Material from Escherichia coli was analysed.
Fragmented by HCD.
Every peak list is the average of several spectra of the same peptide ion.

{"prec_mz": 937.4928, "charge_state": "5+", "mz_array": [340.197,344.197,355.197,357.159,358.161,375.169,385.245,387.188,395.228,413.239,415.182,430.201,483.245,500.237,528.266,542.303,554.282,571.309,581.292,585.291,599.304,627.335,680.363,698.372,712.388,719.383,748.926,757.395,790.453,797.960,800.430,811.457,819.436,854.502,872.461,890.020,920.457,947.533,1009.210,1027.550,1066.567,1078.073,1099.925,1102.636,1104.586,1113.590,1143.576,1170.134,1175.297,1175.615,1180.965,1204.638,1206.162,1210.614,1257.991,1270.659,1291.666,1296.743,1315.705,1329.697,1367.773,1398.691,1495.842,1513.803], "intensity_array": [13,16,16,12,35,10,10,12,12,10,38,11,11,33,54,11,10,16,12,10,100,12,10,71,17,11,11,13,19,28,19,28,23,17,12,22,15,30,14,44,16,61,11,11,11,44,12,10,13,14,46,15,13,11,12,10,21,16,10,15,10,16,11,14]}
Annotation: 790.453 is y8 | 1296.743 is y13 | 1367.773 is y14 | 1495.842 is y15 | 797.960 is y16^2 | 854.502 is y17^2 | 890.020 is y18^2 | 947.533 is y19^2 | 1027.550 is y20^2 | 1078.073 is y21^2 | 1113.590 is y22^2 | 1170.134 is y23^2 | 1009.210 is y29^3 | 1066.567 is y31^3 | 1180.965 is y34^3 | 1204.638 is y35^3 | 1257.991 is y36^3 | 1291.666 is y37^3 | 415.182 is b4 | 528.266 is b5 | 599.304 is b6 | 698.372 is b7 | 811.457 is b8 | 1143.576 is b11 | 1104.586 is y22-H2O^2 | 581.292 is b6-H2O | 680.363 is b7-H2O | 387.188 is a4 | 571.309 is a6 | 340.197 is int(PNK) | 344.197 is int(PFV) | 357.159 is int(ITC[+57.0215]-H2O) | 358.161 is int(DEL) | 375.169 is int(ITC[+57.0215]) | 385.245 is int(AVIT) | 413.239 is int(ELAV)
Proposed sequence: VADELAVITC[+57.0215]APFVTAPNKFEALATC[+57.0215]DALVQAHGALKGLAASLMK
Probability: 99%
Other possibilities: -
Modified residues: carbamidomethylation on C10 and carbamidomethylation on C26
Molecular formula: C208H340N54O62S3
Calculated mass: 4682.4274 Da
Cleavages seen: 22 of 44
Protein: Fumarate hydratase class II (fumC, P05042)
Residues: 246-290
Organism: Escherichia coli